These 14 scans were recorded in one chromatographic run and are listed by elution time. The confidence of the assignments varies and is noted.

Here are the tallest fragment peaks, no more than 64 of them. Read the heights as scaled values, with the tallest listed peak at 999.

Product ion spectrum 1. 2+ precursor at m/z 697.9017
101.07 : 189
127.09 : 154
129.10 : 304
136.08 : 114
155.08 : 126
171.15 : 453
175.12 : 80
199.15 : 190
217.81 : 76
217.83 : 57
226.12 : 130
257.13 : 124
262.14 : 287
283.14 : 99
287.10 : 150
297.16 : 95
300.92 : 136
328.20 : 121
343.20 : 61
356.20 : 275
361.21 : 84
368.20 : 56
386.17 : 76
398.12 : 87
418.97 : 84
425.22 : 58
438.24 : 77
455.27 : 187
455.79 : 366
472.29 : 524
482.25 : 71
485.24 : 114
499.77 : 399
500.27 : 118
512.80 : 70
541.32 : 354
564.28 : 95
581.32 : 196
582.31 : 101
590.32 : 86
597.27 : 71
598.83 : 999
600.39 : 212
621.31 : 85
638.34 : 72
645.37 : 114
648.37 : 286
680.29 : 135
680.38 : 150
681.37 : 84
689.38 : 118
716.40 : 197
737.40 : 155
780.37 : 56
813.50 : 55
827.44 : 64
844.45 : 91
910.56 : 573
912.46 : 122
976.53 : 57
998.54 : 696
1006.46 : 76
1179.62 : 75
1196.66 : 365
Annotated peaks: 171.15 [a2], 175.12 [y1], 199.15 [b2], 287.10 [internal N(deam)GN], 386.17 [internal VN(deam)GN], 425.22 [internal NPNV], 455.27 [y4-NH3], 455.79 [y8^2], 472.29 [y4], 485.24 [b5], 512.80 [y9^2], 541.32 [y10^2], 564.28 [b6-H2O], 590.32 [y11-NH3^2], 598.83 [y11^2], 600.39 [y5], 648.37 [y12^2], 689.38 [precursor-NH3^2], 813.50 [y7], 910.56 [y8], 1179.62 [y11-NH3], 1196.66 [y11]
Possible sequences: {"VVN(deam)GNPNVKPVTR": 0.98}

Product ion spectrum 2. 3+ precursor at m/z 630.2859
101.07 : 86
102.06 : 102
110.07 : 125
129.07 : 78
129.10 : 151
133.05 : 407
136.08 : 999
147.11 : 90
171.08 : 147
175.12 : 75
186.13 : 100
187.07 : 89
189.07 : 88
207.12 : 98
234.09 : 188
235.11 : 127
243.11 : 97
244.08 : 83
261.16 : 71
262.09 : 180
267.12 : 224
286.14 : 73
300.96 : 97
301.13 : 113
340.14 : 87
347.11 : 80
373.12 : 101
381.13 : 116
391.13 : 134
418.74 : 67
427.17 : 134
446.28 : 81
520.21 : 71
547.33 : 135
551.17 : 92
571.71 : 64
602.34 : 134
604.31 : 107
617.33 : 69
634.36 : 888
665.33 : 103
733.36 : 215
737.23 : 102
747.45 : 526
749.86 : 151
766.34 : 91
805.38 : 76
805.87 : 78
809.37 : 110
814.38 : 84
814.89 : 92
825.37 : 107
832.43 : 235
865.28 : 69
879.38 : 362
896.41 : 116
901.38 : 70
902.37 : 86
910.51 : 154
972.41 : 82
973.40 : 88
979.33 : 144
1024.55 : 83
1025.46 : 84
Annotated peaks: 101.07 [imm. Q], 102.06 [imm. E], 129.10 [y1-H2O], 133.05 [a1], 136.08 [imm. Y], 147.11 [y1], 187.07 [internal GE], 234.09 [a2], 243.11 [internal QN], 244.08 [b2-H2O], 261.16 [y2], 262.09 [b2], 347.11 [internal EC(cam)G], 373.12 [b3-H2O], 391.13 [b3], 446.28 [y3], 547.33 [y4], 551.17 [b4], 634.36 [y5], 737.23 [b6], 747.45 [y6], 749.86 [y12^2], 805.38 [y13-H2O^2], 805.87 [y13-NH3^2], 814.38 [y13^2], 814.89 [y13^2 isotope], 910.51 [y7], 979.33 [b8], 1024.55 [y8]
Possible sequences: {"C(cam)TEC(cam)GEQNYISTK(cam)NK": 0.90}

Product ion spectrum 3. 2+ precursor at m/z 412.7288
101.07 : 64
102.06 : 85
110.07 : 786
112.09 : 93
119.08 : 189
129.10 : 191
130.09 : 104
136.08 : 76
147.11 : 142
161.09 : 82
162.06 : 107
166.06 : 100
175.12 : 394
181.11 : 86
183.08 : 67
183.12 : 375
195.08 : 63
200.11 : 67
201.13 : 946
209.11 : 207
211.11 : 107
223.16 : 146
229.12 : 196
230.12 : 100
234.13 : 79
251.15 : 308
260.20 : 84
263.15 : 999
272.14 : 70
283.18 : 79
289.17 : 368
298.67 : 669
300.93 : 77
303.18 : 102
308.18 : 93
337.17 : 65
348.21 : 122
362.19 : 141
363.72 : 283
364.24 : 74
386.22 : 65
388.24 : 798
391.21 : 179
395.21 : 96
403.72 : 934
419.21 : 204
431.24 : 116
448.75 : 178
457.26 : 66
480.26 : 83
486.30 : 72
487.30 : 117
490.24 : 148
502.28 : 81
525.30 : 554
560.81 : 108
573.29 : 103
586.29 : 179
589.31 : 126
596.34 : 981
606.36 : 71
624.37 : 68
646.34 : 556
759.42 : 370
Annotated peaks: 102.06 [a1], 110.07 [imm. H], 112.09 [imm. R-NH3], 175.12 [y1], 181.11 [internal AH-CO], 201.13 [a2], 209.11 [internal AH], 211.11 [b2-H2O], 229.12 [b2], 263.15 [y4^2], 272.14 [y2-NH3], 289.17 [y2], 298.67 [y5^2], 308.18 [internal VAH], 348.21 [y6^2], 388.24 [y3], 403.72 [precursor-H2O^2], 419.21 [b4-H2O], 525.30 [y4], 596.34 [y5]
Possible sequences: {"EVAHVNR": 0.99}

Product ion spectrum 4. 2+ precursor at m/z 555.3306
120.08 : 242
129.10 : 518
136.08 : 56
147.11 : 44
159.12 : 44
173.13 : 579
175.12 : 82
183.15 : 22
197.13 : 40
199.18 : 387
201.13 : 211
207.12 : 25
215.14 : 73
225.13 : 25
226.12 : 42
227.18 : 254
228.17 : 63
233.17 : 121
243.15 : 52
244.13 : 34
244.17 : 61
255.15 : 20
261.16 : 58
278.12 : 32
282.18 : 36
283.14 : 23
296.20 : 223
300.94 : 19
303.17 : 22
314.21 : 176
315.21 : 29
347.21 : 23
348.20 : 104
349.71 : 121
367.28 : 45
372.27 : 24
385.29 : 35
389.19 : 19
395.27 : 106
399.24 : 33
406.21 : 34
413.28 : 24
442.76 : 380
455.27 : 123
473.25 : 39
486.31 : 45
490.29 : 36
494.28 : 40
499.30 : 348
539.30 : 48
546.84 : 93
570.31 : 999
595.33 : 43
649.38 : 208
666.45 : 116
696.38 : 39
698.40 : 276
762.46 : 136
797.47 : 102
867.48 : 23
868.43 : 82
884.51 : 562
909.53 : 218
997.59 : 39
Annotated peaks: 120.08 [imm. F], 129.10 [y1-H2O], 136.08 [imm. Y], 147.11 [y1], 173.13 [a2], 201.13 [b2], 244.17 [y2], 348.20 [b3], 372.27 [y3], 406.21 [internal YNK], 455.27 [y7^2], 486.31 [y4], 649.38 [y5], 762.46 [y6], 909.53 [y7]
Possible sequences: {"SIFLYNKPK": 0.99}

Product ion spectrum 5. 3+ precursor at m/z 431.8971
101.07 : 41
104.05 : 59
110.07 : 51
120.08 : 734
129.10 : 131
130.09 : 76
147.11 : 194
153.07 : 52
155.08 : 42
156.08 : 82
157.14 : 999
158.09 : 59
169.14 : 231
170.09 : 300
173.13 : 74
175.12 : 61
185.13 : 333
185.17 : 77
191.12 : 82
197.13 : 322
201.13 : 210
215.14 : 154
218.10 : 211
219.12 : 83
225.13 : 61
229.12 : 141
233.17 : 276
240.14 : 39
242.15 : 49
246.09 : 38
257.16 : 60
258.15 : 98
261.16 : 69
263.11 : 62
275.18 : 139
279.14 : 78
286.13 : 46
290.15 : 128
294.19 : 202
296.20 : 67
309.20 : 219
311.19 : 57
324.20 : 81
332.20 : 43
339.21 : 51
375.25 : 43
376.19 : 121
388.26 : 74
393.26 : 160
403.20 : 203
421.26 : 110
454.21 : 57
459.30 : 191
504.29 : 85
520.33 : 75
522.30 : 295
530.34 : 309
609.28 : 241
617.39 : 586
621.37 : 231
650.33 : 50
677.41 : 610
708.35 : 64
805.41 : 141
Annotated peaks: 110.07 [imm. H], 120.08 [imm. F], 156.08 [y1], 233.17 [a2], 261.16 [b2], 376.19 [b3], 403.20 [y8^2], 609.28 [y6], 708.35 [y7], 805.41 [y8]
Possible sequences: {"LFDIPVSGTHAH": 0.85}

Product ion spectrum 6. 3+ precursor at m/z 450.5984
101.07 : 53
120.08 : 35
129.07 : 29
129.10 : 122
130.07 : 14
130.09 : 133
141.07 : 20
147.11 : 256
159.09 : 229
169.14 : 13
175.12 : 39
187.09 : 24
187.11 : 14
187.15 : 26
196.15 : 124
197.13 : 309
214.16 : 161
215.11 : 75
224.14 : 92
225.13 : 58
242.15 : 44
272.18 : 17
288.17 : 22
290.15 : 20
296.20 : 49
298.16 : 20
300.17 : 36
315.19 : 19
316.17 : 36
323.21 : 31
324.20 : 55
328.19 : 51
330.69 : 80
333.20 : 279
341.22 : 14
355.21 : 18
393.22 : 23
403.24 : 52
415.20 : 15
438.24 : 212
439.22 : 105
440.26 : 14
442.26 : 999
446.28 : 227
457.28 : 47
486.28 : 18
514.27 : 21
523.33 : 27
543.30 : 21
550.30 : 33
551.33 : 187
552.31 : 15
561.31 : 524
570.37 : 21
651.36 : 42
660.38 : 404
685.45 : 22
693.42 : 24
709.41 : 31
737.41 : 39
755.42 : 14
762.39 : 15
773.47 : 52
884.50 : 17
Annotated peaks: -
Possible sequences: not identified

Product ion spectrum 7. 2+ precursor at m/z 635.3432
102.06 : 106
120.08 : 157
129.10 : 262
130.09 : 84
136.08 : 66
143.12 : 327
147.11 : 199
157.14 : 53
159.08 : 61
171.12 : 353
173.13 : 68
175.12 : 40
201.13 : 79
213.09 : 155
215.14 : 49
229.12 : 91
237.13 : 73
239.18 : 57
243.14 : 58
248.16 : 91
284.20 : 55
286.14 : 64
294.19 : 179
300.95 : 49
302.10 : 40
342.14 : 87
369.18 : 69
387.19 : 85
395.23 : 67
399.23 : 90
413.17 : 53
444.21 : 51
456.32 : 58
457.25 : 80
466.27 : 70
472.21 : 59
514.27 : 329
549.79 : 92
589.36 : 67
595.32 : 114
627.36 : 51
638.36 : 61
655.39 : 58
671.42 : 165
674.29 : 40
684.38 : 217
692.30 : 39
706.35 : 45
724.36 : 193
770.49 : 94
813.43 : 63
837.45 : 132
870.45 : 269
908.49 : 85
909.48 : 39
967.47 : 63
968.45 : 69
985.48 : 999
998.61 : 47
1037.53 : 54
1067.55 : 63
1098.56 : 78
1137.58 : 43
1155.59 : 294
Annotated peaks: 102.06 [imm. E], 120.08 [imm. F], 129.10 [y1-H2O], 130.09 [y1-NH3], 136.08 [imm. Y], 143.12 [a2], 147.11 [y1], 171.12 [b2], 201.13 [internal IN(deam)-CO], 229.12 [internal IN(deam)], 284.20 [b3], 286.14 [internal GIN(deam)], 294.19 [y2], 302.10 [internal N(deam)GE], 399.23 [b4], 457.25 [y3], 514.27 [y4], 549.79 [y10^2], 627.36 [y5], 684.38 [y6], 813.43 [y7], 870.45 [y8], 967.47 [y9-H2O], 968.45 [y9-NH3], 985.48 [y9], 1098.56 [y10], 1137.58 [y11-H2O], 1155.59 [y11]
Possible sequences: {"IGIN(deam)GEGIGYFK selected as M+1": 0.90}

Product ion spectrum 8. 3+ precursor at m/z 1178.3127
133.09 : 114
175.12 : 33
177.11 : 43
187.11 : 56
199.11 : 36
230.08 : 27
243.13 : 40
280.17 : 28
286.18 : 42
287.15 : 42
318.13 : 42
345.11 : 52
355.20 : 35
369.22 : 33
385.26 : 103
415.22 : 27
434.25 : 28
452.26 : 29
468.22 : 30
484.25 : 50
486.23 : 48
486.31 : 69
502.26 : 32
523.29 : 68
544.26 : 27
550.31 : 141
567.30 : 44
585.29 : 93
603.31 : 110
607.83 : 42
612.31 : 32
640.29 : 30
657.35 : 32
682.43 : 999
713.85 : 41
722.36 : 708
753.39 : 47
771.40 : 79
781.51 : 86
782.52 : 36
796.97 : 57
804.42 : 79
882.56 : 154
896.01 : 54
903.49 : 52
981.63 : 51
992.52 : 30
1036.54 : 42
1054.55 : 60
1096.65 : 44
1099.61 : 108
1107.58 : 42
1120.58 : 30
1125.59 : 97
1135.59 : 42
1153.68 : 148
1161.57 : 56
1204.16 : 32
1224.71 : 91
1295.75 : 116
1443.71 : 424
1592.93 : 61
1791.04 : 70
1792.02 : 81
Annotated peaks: 175.12 [y1], 187.11 [b2], 199.11 [internal TP], 286.18 [b3], 318.13 [internal SET], 355.20 [b4-H2O], 369.22 [internal VAPT], 385.26 [y3], 452.26 [internal PAPSV], 484.25 [b5-H2O], 486.31 [y4], 502.26 [b5], 523.29 [internal PAPSVA], 585.29 [b6-H2O], 603.31 [b6], 682.43 [y6], 753.39 [b8-H2O], 771.40 [b8], 781.51 [y7], 796.97 [y16^2], 882.56 [y8], 896.01 [y18^2], 981.63 [y9], 1036.54 [b11-H2O], 1054.55 [b11], 1096.65 [y10], 1107.58 [b12-H2O], 1125.59 [b12], 1153.68 [y11], 1224.71 [y12], 1295.75 [y13], 1592.93 [y16], 1791.04 [y18]
Possible sequences: {"SVVSETPAPSVAPTASASTPTPTVAAGDVTVPVTPIR selected as M+2": 0.99}

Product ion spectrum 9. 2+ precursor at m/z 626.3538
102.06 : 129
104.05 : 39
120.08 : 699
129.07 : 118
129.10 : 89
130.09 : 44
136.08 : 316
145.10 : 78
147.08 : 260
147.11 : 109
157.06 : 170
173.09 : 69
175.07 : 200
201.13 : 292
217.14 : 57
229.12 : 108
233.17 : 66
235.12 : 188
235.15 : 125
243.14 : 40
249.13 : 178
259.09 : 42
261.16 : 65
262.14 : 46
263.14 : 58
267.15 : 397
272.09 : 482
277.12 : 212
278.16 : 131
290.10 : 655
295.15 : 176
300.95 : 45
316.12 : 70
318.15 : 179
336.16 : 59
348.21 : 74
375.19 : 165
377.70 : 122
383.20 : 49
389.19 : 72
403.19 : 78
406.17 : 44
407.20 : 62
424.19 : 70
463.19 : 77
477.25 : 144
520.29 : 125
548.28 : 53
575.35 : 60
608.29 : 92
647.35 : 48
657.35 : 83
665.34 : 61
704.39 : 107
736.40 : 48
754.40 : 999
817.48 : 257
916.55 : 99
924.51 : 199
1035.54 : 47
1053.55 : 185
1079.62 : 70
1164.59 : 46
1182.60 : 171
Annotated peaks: 102.06 [imm. E], 129.10 [y1-H2O], 130.09 [y1-NH3], 136.08 [imm. Y], 145.10 [a2], 147.11 [y1], 173.09 [b2], 262.14 [y2], 318.15 [b3-H2O], 336.16 [b3], 575.35 [y5], 704.39 [y6], 817.48 [y7], 916.55 [y8], 1079.62 [y9]
Possible sequences: {"ATYVLESILDK": 0.98}

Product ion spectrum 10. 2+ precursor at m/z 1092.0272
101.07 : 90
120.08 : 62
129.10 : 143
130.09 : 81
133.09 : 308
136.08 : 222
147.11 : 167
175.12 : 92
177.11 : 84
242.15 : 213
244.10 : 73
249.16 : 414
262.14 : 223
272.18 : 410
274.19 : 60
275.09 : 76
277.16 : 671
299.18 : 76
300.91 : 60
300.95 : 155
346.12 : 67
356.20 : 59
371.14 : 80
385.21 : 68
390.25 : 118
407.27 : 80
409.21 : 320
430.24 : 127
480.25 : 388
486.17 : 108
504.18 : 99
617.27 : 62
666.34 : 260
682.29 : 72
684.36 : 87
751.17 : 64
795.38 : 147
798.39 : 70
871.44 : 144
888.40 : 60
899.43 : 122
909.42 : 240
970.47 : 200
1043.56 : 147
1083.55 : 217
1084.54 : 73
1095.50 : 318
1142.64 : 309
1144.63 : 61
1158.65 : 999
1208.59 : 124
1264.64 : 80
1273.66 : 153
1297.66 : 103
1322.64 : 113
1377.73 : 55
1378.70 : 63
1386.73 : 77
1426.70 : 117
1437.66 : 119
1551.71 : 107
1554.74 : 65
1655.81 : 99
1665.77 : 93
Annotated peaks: 101.07 [imm. Q], 120.08 [imm. F], 129.10 [y1-H2O], 130.09 [y1-NH3], 136.08 [imm. Y], 147.11 [y1], 249.16 [a2], 262.14 [y2], 277.16 [b2], 356.20 [internal LQN], 390.25 [b3], 409.21 [y3], 480.25 [y4], 666.34 [y5], 795.38 [y6], 888.40 [y14-H2O^2], 909.42 [y7], 1095.50 [y8], 1208.59 [y9], 1322.64 [y10], 1437.66 [y11], 1551.71 [y12]
Possible sequences: {"YLLQNNN(deam)NIWNEWAFDK": 0.80, "YLLQNNNN(deam)IWNEWAFDK": 0.10, "YLLQNN(deam)NNIWNEWAFDK": 0.05}
The fragments leave the site open.

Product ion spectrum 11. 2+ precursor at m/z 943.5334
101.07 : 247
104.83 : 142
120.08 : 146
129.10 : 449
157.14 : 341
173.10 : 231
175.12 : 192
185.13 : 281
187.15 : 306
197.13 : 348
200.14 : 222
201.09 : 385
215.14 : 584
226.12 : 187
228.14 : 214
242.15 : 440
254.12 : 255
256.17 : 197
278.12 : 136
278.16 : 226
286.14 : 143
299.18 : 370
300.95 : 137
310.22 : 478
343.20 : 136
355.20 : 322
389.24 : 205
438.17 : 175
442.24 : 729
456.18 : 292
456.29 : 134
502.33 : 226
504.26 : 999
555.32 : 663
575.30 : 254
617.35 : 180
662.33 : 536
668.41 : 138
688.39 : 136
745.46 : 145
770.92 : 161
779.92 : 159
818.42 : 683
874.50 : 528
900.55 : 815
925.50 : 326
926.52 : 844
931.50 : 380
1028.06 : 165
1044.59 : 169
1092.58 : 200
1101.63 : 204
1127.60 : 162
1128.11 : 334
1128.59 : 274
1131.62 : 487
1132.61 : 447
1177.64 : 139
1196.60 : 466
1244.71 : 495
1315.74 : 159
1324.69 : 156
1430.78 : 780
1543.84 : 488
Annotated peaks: 101.07 [imm. Q], 187.15 [a2], 197.13 [b2-H2O], 215.14 [b2], 278.16 [y2], 310.22 [b3-H2O], 343.20 [internal TLQ], 355.20 [internal PEK], 456.29 [b4], 504.26 [y4], 575.30 [y5], 662.33 [y6], 770.92 [y15-H2O^2], 779.92 [y15^2], 818.42 [y8], 931.50 [y9], 1044.59 [y10], 1131.62 [y11], 1244.71 [y12], 1315.74 [y13], 1430.78 [y14]
Possible sequences: {"ITLQN(deam)ALSLIGVSAPEKM": 0.99}

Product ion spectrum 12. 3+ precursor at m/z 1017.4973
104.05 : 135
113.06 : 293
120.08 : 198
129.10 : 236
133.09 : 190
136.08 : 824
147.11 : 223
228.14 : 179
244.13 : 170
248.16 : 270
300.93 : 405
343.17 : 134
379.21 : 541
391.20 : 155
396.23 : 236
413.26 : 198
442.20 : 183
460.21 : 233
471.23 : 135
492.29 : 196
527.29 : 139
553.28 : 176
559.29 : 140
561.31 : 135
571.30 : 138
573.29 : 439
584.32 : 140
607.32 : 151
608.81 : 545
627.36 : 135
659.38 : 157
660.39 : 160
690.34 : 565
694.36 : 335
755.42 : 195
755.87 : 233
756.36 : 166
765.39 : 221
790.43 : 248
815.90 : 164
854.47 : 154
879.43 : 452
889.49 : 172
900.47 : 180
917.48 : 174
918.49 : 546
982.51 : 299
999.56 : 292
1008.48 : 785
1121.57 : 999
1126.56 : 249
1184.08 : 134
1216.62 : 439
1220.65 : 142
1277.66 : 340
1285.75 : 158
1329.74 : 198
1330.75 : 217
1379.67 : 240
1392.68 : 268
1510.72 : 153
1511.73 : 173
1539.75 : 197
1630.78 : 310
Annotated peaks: 104.05 [imm. M], 120.08 [imm. F], 129.10 [y1-H2O], 136.08 [imm. Y], 147.11 [y1], 248.16 [y2], 379.21 [y3], 396.23 [b4-NH3], 413.26 [b4], 442.20 [internal PDTGA], 492.29 [y4], 573.29 [b11^2], 607.32 [b6-H2O], 608.81 [b12^2], 690.34 [b13^2], 694.36 [y6], 755.87 [b14^2], 765.39 [y7], 879.43 [y8], 982.51 [b10], 1008.48 [y9], 1121.57 [y10], 1216.62 [b12], 1220.65 [y11], 1277.66 [y12], 1379.67 [b13], 1392.68 [y13], 1510.72 [b14], 1511.73 [b14 isotope], 1539.75 [y14]
Possible sequences: {"KAVNPDTGAQYAYMFDGVIENASDIMTK selected as M+1": 0.99}

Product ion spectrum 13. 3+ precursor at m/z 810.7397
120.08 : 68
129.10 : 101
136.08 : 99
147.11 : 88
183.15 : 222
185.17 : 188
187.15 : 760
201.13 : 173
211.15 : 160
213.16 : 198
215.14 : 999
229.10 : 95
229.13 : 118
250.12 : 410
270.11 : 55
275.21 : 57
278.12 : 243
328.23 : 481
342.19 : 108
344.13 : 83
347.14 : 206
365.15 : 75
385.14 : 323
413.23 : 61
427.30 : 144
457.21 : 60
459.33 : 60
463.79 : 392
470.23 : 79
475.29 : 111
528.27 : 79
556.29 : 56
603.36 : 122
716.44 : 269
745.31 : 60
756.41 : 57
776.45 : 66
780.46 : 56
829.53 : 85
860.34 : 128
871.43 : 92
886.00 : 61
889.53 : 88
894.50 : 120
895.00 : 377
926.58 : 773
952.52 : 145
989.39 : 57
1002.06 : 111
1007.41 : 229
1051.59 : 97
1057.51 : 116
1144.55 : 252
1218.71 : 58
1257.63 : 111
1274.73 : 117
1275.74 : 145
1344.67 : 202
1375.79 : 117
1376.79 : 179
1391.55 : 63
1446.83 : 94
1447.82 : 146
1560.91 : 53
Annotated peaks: 120.08 [imm. F], 129.10 [y1-H2O], 136.08 [imm. Y], 147.11 [y1], 201.13 [y4-NH3^2], 270.11 [internal PGD], 385.14 [internal PGDD], 463.79 [y9^2], 475.29 [y5], 603.36 [y6], 716.44 [y7], 745.31 [b6], 829.53 [y8], 860.34 [b7], 926.58 [y9], 989.39 [b8-H2O], 1007.41 [b8], 1391.55 [b12]
Possible sequences: {"DLLSEYDFPGDDIPIIQGSALK plus an aluminium ion in place of three protons (+23.958 Da), site not determined": 0.40}

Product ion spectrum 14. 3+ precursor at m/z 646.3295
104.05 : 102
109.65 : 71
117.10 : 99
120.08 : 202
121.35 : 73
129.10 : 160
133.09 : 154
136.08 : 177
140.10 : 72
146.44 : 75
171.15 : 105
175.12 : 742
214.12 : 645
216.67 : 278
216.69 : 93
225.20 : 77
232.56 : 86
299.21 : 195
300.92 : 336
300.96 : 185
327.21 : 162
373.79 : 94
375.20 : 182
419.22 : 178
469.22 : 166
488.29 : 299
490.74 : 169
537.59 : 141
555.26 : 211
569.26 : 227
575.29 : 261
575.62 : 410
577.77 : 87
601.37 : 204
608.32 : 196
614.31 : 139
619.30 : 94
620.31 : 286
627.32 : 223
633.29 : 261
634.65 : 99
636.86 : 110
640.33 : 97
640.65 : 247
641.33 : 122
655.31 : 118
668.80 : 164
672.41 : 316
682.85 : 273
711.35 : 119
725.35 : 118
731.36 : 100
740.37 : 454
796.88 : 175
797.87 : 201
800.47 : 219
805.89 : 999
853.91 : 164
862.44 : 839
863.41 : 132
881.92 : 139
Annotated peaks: 104.05 [imm. M], 175.12 [y1], 214.12 [b3], 299.21 [a4], 327.21 [b4], 375.20 [y3], 488.29 [y4], 555.26 [b6-H2O], 575.29 [y15^3], 575.62 [y15^3 isotope], 601.37 [y5], 608.32 [y16^3], 627.32 [y17^3], 640.33 [precursor-H2O^3], 640.65 [precursor-NH3^3], 672.41 [y6], 682.85 [y12^2], 731.36 [y13-H2O^2], 740.37 [y13^2], 796.88 [y14-H2O^2], 800.47 [y7], 805.89 [y14^2], 853.91 [y15-NH3^2], 862.44 [y15^2]
Possible sequences: {"GGVIMDVINAEQAIIAER with a calcium ion in place of two protons (+37.947 Da); the site is not settled": 0.90}

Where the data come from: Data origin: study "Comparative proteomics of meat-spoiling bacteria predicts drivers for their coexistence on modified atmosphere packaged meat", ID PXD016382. The proteins underwent trypsin digestion. Run on Q Exactive HF-X, fragmented with HCD.